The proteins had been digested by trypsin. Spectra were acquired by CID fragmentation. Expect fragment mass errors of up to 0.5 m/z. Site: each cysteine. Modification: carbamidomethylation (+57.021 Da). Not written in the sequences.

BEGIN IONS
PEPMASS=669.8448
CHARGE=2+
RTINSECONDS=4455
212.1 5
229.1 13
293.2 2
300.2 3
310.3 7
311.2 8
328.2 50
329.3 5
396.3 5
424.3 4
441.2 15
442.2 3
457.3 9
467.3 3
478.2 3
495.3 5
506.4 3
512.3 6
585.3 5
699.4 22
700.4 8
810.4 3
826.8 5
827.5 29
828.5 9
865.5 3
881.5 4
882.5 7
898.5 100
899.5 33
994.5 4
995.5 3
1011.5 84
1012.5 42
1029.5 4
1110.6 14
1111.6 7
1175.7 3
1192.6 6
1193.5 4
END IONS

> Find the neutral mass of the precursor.
The calculation (m/z − 1.00728) × 2 returns 1337.675 Da.

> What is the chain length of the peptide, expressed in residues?
The peptide is 11 residues long.

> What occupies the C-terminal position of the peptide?
That is lysine (K).

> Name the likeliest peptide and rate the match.
#1 NNVIAQNQFYK - 0.99

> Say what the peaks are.
457.3 y3; 585.3 y4; 699.4 y5; 827.5 y6; 898.5 y7; 1011.5 y8; 506.4 y8++; 1110.6 y9; 229.1 b2; 328.2 b3; 441.2 b4; 512.3 b5; 882.5 b8; 1029.5 b9; 1192.6 b10; 293.2 y2-NH3; 810.4 y6-NH3; 881.5 y7-NH3; 994.5 y8-NH3; 212.1 b2-NH3; 311.2 b3-NH3; 424.3 b4-NH3; 495.3 b5-NH3; 865.5 b8-NH3; 1175.7 b10-NH3; 300.2 a3; 442.2 b4 isotope; 700.4 y5 isotope; 828.5 y6 isotope; 899.5 y7 isotope; 995.5 y8-NH3 isotope; 1012.5 y8 isotope; 1111.6 y9 isotope; 1193.5 b10 isotope

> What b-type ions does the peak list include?
b2, b3, b4, b5, b8, b9 and b10.